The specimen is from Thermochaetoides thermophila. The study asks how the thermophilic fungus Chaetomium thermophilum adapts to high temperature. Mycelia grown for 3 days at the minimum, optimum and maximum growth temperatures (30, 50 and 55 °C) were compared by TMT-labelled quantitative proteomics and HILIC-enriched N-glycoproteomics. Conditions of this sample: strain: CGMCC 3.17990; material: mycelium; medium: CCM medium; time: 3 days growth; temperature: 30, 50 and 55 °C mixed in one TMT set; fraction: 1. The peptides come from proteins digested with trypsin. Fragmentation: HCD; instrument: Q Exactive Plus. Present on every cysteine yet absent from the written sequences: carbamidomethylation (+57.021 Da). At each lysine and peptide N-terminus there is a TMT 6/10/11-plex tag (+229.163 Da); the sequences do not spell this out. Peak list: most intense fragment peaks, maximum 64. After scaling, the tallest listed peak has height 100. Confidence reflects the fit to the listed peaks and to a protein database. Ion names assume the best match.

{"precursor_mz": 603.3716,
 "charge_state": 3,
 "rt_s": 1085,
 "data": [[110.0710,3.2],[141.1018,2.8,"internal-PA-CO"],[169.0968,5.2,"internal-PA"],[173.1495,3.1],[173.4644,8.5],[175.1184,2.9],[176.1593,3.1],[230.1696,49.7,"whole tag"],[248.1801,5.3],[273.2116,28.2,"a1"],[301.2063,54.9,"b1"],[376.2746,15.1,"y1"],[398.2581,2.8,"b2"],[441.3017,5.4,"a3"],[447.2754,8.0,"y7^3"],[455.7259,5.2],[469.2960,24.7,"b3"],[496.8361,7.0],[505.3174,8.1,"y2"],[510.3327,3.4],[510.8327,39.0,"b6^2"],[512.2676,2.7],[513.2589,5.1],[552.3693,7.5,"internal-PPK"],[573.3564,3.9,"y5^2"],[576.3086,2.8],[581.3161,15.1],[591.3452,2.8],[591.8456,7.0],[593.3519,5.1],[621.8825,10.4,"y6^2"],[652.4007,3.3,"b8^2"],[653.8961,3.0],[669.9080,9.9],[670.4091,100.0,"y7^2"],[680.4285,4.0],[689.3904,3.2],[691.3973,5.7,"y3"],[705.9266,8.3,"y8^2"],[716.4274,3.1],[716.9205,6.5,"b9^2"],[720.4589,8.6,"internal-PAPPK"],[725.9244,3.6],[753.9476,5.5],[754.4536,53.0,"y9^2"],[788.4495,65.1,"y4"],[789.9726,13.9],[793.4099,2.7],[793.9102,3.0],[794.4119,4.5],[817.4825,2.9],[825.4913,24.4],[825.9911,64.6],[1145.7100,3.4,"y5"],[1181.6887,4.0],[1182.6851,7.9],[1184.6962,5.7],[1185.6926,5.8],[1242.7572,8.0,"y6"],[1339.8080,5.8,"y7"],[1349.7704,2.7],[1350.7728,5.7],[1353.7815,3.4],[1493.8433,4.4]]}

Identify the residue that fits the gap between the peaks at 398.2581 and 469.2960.
The distance between the peaks is 71.0379, which fits the residue mass of alanine (A), 71.0371.

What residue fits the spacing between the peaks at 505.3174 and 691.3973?
Observed difference: 186.0799. Matching residue: tryptophan (W). Residue mass: 186.0793.

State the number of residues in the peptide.
Residue count: 10.

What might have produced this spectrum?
{"APAPPKPWEK": "99%"}